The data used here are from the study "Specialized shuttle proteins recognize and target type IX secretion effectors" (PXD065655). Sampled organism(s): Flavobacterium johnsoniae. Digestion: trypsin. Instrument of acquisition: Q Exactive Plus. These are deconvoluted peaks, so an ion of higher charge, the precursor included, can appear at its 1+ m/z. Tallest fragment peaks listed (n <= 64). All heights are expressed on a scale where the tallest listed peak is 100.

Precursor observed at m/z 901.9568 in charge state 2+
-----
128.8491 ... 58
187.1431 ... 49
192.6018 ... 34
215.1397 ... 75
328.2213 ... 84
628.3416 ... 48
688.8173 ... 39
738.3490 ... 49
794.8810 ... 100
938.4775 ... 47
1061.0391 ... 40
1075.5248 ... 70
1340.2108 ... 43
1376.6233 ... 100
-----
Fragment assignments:
y5: 628.3416
y7: 938.4775
y8: 1075.5248
y10: 1376.6233
y10²⁺: 688.8173
y11²⁺: 738.3490
y12²⁺: 794.8810
b2: 215.1397
b3: 328.2213
a2: 187.1431
Proposed sequence: TIIVD(cam)EHYFPEINR, doubtful, 20% / TIIVDE(cam)HYFPEINR, doubtful, 20%
Neutral mass: 1801.899 Da